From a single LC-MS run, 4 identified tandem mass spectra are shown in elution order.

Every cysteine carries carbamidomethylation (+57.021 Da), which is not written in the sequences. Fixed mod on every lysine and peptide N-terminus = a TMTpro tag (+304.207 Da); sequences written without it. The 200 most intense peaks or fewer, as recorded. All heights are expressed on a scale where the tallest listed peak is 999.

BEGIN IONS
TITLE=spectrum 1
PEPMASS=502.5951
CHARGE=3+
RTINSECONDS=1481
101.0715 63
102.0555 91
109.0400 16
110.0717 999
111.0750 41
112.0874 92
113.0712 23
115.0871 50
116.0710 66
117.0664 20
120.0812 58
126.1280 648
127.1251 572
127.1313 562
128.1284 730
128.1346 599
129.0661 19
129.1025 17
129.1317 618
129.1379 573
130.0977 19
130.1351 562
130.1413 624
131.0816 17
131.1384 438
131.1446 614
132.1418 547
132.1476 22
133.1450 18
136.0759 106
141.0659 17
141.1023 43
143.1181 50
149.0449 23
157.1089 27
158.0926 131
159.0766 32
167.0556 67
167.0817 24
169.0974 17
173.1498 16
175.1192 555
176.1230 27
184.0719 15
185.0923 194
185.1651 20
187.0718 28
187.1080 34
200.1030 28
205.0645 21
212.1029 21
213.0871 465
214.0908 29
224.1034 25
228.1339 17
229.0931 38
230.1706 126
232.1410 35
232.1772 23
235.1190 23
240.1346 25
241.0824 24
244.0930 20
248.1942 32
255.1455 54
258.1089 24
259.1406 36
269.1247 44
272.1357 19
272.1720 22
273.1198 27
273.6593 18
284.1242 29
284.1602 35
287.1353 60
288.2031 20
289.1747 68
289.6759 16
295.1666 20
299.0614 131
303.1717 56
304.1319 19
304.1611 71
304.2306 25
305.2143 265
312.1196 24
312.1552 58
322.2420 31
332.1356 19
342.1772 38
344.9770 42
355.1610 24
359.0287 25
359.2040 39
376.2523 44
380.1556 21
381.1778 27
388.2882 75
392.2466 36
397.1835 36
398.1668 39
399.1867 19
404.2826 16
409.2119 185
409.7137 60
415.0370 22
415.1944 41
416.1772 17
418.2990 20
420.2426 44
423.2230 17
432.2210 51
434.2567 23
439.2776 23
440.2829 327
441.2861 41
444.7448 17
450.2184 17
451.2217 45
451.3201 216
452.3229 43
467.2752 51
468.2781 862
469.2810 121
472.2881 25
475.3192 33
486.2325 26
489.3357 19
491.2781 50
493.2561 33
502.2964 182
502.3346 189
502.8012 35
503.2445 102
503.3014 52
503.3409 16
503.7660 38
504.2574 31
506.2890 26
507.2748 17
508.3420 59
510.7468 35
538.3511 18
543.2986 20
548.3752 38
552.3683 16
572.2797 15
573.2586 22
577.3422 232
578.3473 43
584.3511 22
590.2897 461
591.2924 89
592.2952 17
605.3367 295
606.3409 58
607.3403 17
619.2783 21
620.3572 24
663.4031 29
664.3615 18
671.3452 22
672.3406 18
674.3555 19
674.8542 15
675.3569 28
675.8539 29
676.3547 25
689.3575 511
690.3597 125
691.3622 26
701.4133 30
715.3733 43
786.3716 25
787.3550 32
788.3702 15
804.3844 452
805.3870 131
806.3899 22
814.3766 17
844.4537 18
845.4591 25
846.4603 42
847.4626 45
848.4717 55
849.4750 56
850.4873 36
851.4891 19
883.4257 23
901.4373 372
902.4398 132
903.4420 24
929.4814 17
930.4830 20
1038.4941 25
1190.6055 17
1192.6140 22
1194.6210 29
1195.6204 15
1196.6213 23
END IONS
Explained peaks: 110.0717 is imm(H), 468.2781 is b1, 128.1284 is reporter ion, 126.1280 is reporter ion, 130.1413 is reporter ion, 129.1317 is reporter ion, 131.1446 is reporter ion, 128.1346 is reporter ion, 129.1379 is reporter ion, 127.1251 is reporter ion, 127.1313 is reporter ion, 130.1351 is reporter ion, 175.1192 is y1, 132.1418 is reporter ion, 689.3575 is y6, 213.0871 is internal-PD, 590.2897 is y5, 804.3844 is y7, 131.1384 is reporter ion, 901.4373 is y8, 440.2829 is a1, 605.3367 is b2, 305.2143 is intact tag, 577.3422 is a2, 185.0923 is internal-PD-28, 409.2119 is b4^2, 902.4398 is y8 isotope, 158.0926 is y1-17, 805.3870 is y7 isotope, 690.3597 is y6 isotope, 469.2810 is b1 isotope, 136.0759 is imm(Y), 112.0874 is imm(R-17), 102.0555 is imm(E), 591.2924 is y5 isotope, 304.1611 is y2, 101.0715 is imm(Q), 287.1353 is y2-17, 409.7137 is b4^2 isotope, 606.3409 is b2 isotope, 312.1552 is internal-PDV, 303.1717 is b2^2, 432.2210 is y3, 451.2217 is y8^2, 578.3473 is a2 isotope, 441.2861 is a1 isotope, 111.0750 is imm(H) isotope, 415.1944 is y3-17, 510.7468 is y9-18^2, 187.1080 is internal-VS, 493.2561 is b6-18^2, 159.0766 is internal-SA, 787.3550 is y7-17, 214.0908 is internal-PD isotope, 200.1030 is internal-AQ, 157.1089 is y1-18, 176.1230 is y1 isotope, 691.3622 is y6 2nd isotope, 486.2325 is y4-17, 1038.4941 is y9, 786.3716 is y7-18, 258.1089 is internal-QE, 903.4420 is y8 2nd isotope, 235.1190 is internal-HP, 883.4257 is y8-18, 132.1476 is reporter ion, 573.2586 is y5-17, 806.3899 is y7 2nd isotope, 671.3452 is y6-18, 399.1867 is internal-PDVS, 133.1450 is reporter ion, 131.0816 is internal-SA-28, 169.0974 is internal-VS-18, 607.3403 is b2 2nd isotope, 141.0659 is internal-SA-18, 592.2952 is y5 2nd isotope, 416.1772 is internal-SAQE, 572.2797 is y5-18
Interpretation: YHPDVSAQER
Estimated probability: 99%
Elemental formula: C59[13C]7H101N17[15N]2O21; Residues the ladder does not order: S6-A7

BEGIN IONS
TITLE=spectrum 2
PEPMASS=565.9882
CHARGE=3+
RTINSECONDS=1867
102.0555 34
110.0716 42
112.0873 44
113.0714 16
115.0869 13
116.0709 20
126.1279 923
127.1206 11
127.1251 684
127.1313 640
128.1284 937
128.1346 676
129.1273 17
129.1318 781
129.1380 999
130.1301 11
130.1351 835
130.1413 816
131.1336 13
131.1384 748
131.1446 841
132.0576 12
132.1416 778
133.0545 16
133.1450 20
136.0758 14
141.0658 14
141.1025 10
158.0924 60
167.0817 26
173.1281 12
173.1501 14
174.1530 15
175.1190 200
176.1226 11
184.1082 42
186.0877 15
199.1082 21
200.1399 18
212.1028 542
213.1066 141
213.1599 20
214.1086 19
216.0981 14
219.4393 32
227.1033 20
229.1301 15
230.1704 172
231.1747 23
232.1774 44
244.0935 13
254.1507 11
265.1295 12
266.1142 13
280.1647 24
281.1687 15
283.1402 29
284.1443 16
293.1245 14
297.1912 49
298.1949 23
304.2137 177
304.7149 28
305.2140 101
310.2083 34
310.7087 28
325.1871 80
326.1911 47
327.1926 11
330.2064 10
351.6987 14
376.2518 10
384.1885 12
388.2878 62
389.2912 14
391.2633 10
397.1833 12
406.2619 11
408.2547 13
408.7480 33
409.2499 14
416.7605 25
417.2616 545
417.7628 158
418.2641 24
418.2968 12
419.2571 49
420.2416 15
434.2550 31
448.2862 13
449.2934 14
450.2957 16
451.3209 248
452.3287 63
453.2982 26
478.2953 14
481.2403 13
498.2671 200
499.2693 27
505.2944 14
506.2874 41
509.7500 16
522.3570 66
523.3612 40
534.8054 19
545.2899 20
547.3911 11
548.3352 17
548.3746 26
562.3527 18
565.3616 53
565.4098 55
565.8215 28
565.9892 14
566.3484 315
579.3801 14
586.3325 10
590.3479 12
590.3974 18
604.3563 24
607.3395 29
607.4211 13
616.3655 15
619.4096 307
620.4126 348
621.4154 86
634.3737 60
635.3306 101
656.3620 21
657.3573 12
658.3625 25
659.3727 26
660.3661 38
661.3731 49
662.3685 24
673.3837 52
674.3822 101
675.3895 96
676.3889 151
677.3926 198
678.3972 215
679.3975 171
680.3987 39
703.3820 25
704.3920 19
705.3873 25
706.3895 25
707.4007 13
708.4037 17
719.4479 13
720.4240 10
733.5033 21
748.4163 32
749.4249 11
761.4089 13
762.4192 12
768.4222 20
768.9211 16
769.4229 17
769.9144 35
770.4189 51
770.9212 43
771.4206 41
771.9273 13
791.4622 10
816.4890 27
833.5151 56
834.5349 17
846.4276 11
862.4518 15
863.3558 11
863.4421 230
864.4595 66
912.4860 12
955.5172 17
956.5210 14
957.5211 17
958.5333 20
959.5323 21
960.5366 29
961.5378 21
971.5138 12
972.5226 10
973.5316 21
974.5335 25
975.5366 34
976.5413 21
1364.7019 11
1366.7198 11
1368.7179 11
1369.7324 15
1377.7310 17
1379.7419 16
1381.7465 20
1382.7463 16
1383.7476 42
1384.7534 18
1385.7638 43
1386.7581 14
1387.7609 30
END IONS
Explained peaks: 129.1380 is reporter ion, 128.1284 is reporter ion, 126.1279 is reporter ion, 131.1446 is reporter ion, 130.1351 is reporter ion, 130.1413 is reporter ion, 129.1318 is reporter ion, 132.1416 is reporter ion, 131.1384 is reporter ion, 127.1251 is reporter ion, 128.1346 is reporter ion, 127.1313 is reporter ion, 417.2616 is y4^2, 863.4421 is b5, 175.1190 is y1, 304.2137 is y2^2, 417.7628 is y4^2 isotope, 305.2140 is intact tag, 635.3306 is b3, 158.0924 is y1-17, 833.5151 is y4, 419.2571 is b1, 112.0873 is imm(R-17), 506.2874 is b2, 102.0555 is imm(E), 408.7480 is y4-17^2, 748.4163 is b4, 607.3395 is a3, 304.7149 is y2^2 isotope, 816.4890 is y4-17, 418.2641 is y4^2 2nd isotope, 133.1450 is reporter ion, 590.3974 is y2-17, 129.1273 is reporter ion, 478.2953 is a2, 409.2499 is y4-17^2 isotope, 565.9892 is precursor^3, 408.2547 is y4-18^2, 131.1336 is reporter ion, 607.4211 is y2, 130.1301 is reporter ion, 176.1226 is y1 isotope, 749.4249 is b4 isotope, 127.1206 is reporter ion, 391.2633 is a1, 720.4240 is a4
Interpretation: NSELDPEKR
Estimated probability: 99%
Elemental formula: C60[13C]14H124N16[15N]4O24; Residues the ladder does not order: P6-E7

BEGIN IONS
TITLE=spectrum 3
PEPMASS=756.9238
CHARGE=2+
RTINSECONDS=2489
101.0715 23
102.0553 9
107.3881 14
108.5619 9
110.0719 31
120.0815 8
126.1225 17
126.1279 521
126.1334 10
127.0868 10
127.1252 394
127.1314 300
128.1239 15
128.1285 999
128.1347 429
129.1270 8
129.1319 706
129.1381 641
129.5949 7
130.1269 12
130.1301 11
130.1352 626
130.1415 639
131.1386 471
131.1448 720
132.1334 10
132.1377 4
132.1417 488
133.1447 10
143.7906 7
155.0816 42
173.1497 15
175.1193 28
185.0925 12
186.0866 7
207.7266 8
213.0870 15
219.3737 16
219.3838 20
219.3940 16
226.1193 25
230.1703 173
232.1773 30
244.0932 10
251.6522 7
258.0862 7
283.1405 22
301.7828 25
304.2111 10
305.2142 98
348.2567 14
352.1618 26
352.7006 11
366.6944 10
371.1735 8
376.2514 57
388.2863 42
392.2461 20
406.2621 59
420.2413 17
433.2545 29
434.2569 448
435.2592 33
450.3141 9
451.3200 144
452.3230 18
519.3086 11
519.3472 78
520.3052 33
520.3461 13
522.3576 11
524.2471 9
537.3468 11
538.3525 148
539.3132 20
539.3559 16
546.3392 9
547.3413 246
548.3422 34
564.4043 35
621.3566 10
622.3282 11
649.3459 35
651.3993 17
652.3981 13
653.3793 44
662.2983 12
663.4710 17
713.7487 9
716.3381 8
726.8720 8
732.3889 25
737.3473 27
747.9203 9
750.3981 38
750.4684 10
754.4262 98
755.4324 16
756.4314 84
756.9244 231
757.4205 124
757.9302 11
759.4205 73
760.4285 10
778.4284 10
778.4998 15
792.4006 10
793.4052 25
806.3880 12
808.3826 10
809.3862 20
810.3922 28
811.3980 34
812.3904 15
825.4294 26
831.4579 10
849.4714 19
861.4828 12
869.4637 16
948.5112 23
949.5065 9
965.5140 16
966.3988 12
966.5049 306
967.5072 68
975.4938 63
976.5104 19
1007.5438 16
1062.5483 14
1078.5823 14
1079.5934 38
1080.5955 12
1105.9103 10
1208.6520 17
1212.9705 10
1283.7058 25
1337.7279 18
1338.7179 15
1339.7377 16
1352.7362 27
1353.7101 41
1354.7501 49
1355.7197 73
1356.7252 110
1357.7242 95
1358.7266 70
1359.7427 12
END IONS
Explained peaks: 128.1285 is reporter ion, 131.1448 is reporter ion, 129.1319 is reporter ion, 129.1381 is reporter ion, 130.1415 is reporter ion, 130.1352 is reporter ion, 126.1279 is reporter ion, 132.1417 is reporter ion, 131.1386 is reporter ion, 434.2569 is b1, 128.1347 is reporter ion, 127.1252 is reporter ion, 966.5049 is y6, 127.1314 is reporter ion, 547.3413 is b2, 756.9244 is precursor^2, 538.3525 is y2, 451.3200 is y1, 757.4205 is precursor^2 isotope, 754.4262 is y4, 305.2142 is intact tag, 519.3472 is a2, 759.4205 is b4, 967.5072 is y6 isotope, 975.4938 is b6, 406.2621 is a1, 653.3793 is y3, 1079.5934 is y7, 548.3422 is b2 isotope, 435.2592 is b1 isotope, 452.3230 is y1 isotope, 126.1225 is reporter ion, 755.4324 is y4 isotope, 539.3559 is y2 isotope, 128.1239 is reporter ion, 213.0870 is internal-PD, 520.3461 is a2 isotope, 1080.5955 is y7 isotope, 185.0925 is internal-PD-28, 130.1301 is reporter ion, 126.1334 is reporter ion, 132.1334 is reporter ion, 133.1447 is reporter ion, 760.4285 is b4 isotope, 102.0553 is imm(E), 747.9203 is precursor-18^2, 129.1270 is reporter ion, 132.1377 is reporter ion
Interpretation: EIPDTDSK
Estimated probability: 99%
Elemental formula: C53[13C]14H111N11[15N]4O23; Residues the ladder does not order: P3-D4

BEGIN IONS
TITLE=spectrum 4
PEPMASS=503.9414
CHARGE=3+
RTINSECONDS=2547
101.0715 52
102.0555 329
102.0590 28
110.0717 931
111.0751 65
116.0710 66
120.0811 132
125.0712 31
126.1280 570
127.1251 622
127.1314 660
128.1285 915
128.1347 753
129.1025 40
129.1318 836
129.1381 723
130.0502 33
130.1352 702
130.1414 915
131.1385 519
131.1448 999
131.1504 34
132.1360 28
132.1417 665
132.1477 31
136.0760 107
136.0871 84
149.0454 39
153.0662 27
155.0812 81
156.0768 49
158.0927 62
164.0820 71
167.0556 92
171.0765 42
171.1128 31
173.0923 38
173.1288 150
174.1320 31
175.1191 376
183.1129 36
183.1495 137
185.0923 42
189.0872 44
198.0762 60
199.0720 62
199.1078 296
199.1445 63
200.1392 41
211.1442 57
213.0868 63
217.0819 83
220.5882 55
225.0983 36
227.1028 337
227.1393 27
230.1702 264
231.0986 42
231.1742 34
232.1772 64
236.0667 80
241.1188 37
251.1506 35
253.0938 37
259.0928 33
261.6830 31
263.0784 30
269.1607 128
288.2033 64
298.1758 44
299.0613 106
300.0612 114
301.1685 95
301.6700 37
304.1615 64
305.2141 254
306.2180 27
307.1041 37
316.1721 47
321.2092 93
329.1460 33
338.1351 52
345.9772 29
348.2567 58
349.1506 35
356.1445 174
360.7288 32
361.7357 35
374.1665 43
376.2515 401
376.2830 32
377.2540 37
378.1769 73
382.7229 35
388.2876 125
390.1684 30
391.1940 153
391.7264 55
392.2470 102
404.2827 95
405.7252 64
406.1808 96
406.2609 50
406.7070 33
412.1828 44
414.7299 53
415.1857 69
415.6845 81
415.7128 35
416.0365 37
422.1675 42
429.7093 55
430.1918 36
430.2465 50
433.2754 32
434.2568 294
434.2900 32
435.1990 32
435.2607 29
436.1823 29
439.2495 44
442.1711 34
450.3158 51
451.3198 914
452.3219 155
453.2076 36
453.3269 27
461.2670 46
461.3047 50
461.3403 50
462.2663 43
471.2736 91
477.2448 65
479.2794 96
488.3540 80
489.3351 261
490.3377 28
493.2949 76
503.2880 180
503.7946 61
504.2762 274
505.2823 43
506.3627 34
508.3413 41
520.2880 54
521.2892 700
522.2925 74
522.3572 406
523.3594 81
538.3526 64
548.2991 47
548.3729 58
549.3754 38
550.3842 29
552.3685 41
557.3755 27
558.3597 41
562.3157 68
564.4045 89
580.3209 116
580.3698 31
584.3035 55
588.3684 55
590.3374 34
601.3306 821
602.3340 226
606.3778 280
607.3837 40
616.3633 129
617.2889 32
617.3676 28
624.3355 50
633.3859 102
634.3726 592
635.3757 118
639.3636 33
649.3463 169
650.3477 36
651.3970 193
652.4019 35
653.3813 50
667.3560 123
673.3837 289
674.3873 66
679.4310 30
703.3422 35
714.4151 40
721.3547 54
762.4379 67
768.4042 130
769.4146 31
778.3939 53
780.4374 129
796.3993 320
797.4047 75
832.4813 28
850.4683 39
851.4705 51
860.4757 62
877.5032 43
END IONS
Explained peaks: 131.1448 is reporter ion, 128.1285 is reporter ion, 130.1414 is reporter ion, 129.1318 is reporter ion, 601.3306 is y5, 128.1347 is reporter ion, 129.1381 is reporter ion, 130.1352 is reporter ion, 132.1417 is reporter ion, 127.1314 is reporter ion, 127.1251 is reporter ion, 126.1280 is reporter ion, 131.1385 is reporter ion, 175.1191 is y1, 102.0555 is imm(E), 796.3993 is b5, 305.2141 is intact tag, 602.3340 is y5 isotope, 649.3463 is b4-18, 391.1940 is y3, 768.4042 is a5, 667.3560 is b4, 580.3209 is b3, 392.2470 is b1, 479.2794 is b2, 301.1685 is y5^2, 797.4047 is b5 isotope, 562.3157 is b3-18, 304.1615 is y2, 158.0927 is y1-17, 584.3035 is y5-17, 778.3939 is b5-18, 461.2670 is b2-18, 374.1665 is y3-17, 714.4151 is y6, 301.6700 is y5^2 isotope, 650.3477 is b4-18 isotope, 131.1504 is reporter ion, 639.3636 is a4, 769.4146 is a5 isotope, 132.1477 is reporter ion, 132.1360 is reporter ion, 306.2180 is intact tag isotope
Interpretation: SSTSELPLSER
Estimated probability: 99%
Elemental formula: C57[13C]7H109N15[15N]2O24; Residues the ladder does not order: P7-L8

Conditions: Source species: Arabidopsis thaliana. Sample conditions: material: seedlings; medium: MS solid medium. Protein digestion was performed with trypsin. Instrument: Q Exactive HF, HCD.